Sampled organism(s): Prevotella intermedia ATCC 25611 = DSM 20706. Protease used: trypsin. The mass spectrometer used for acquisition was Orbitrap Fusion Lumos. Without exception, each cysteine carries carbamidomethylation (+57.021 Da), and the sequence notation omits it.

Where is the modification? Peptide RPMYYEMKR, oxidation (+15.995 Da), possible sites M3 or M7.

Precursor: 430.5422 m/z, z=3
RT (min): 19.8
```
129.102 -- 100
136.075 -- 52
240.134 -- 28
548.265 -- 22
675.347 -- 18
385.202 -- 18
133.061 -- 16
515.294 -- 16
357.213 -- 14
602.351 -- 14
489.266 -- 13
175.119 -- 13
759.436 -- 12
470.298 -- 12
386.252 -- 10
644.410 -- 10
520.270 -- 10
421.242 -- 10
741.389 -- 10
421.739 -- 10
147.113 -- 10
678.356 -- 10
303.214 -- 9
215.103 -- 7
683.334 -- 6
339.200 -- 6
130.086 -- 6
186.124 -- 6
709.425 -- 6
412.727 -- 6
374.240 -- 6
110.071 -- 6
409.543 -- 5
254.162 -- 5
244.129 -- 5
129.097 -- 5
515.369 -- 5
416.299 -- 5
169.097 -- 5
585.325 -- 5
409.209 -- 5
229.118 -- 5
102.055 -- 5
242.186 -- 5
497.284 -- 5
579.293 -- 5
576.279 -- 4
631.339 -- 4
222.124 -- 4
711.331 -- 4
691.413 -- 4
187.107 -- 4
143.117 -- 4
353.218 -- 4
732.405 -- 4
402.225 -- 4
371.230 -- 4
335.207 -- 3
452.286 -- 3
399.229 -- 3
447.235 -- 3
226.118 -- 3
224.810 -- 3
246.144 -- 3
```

Modified at M7: RPMYYEM(+15.99)KR. Checked against b3 at 385.202, b4 at 548.265 and y4 at 579.293: M7 fits, no fit for M3.

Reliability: very strong
Marked peaks:
| m/z | ion |
|---|---|
| 136.08 | imm Y |
| 548.27 | b4 |
| 385.20 | b3 |
| 515.29 | y4-CH4SO |
| 175.12 | y1 |
| 386.25 | y3-CH4SO |
| 520.27 | a4 |
| 678.36 | y5-CH4SO |
| 303.21 | y2 |
| 683.33 | a5 |
| 409.54 | p-CH4SO+++ isotope |
| 254.16 | b2 |
| 409.21 | p-CH4SO+++ |
| 102.06 | imm E |
| 579.29 | y4 |
| 711.33 | b5 |
Further peaks fit a co-eluting peptide: VDEVIRK (2+, m/z 429.76): y1 147.11, b2 215.10, y3 416.30, y4 515.37, y5 644.41, y6 759.44